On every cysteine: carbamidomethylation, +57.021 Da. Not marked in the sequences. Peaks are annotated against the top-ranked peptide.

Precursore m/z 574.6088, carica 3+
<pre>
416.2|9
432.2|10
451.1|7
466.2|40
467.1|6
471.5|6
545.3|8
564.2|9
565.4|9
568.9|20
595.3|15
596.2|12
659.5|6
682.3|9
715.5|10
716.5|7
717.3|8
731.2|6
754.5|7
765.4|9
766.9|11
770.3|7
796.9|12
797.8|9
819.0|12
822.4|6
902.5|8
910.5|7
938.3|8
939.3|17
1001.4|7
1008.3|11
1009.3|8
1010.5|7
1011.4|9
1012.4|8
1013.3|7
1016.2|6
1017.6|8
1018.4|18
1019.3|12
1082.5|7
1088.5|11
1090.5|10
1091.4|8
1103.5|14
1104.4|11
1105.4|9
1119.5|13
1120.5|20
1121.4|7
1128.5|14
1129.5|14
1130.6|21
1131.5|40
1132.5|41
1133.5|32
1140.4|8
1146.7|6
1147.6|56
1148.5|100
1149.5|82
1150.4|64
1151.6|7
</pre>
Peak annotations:
432.2  y(3) +WVK
416.2  z(3) +WVK
545.3  z(4) +E
1128.5  z(10)
466.2  c(3) +EYR
595.3  c(4) +E
682.3  c(5) +S
1008.3  c(8) +DPN
715.5  y(12)++ or z(6)
796.9  y(13)++ or c(13)++
Top candidate: EYRESDPNAVEWVK
Chance of being right: 0.85
Not ruled out: none found
Calculated mass: 1720.8057 Da; Mass error: -0.6 ppm; Share of listed intensity explained: 14%; Cleavages seen: 6 of 13; From protein: Adenylyl cyclase-associated protein (SRV2, P17555); Location: 206-219; Stretches of unproven order: E1-R3, D6-N8, A9-V10, W12-K14

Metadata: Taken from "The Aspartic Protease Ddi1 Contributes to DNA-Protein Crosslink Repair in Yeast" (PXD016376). This one is from Saccharomyces cerevisiae. Recorded for this sample: material: chromatin fraction. Enzyme used for proteolysis: trypsin. The fragmentation method was EThcD, and the measurements were made on Orbitrap Fusion. Expect fragment mass errors of up to 0.5 m/z.